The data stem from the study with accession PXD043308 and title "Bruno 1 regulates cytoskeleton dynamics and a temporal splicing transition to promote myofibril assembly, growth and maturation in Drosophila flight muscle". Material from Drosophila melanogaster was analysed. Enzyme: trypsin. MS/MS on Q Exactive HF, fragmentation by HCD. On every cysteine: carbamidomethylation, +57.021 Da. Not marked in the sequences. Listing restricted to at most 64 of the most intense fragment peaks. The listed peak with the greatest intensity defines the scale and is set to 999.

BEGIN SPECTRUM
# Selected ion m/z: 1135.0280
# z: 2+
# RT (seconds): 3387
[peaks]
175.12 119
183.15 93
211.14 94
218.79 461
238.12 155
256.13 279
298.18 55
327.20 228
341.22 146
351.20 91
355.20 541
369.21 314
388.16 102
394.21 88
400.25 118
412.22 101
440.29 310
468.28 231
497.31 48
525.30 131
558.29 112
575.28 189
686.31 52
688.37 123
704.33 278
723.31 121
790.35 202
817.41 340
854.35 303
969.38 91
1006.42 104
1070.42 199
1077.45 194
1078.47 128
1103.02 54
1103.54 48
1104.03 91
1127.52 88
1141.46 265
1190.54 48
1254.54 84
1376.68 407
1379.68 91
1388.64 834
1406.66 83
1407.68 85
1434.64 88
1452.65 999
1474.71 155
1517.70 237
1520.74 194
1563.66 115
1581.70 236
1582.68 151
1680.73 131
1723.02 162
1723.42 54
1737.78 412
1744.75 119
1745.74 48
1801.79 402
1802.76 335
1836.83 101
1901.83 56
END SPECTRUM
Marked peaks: 175.12: y1 +R, 723.31: y6, 854.35: y7 +M, 969.38: y8 +D, 1070.42: y9 +T, 1141.46: y10 +A, 1254.54: y11 +L, 1452.65: y13 +PT, 1581.70: y14 +Q[Deamidated], 1744.75: y15 +Y, 1801.79: y16 +G, 1078.47: y20++, 211.14: b2 +IP, 298.18: b3 +S, 369.21: b4 +A, 468.28: b5 +V, 525.30: b6 +G, 688.37: b7 +Y, 817.41: b8 +Q[Deamidated], 790.35: y7-CH4SO, 1006.42: y9-CH4SO, 1190.54: y11-CH4SO, 1388.64: y13-CH4SO, 1434.64: y13-H2O, 1517.70: y14-CH4SO, 1563.66: y14-H2O, 1737.78: y16-CH4SO, 351.20: b4-H2O, 183.15: a2, 341.22: a4, 440.29: a5, 497.31: a6, 1103.02: prec-CH4SO++, 238.12: int PSA-H2O, 256.13: int PSA, 355.20: int PSAV, 412.22: int PSAVG, 575.28: int PSAVGY
Possible sequences:
* IPSAVGYQ[Deamidated]PTLATDMGSM[Oxidation]QER (highly likely, 95%)
Modified residues: deamidation on Q8 and oxidation on M18 | Molecular formula: C95H153N25O35S2 | Precursor mass error: +0.5 ppm | Bonds covered: 15 of 20 | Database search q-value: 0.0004 | Neutral mass: 2268.041 Da | Residues the ladder does not order: P9-T10, G16-E20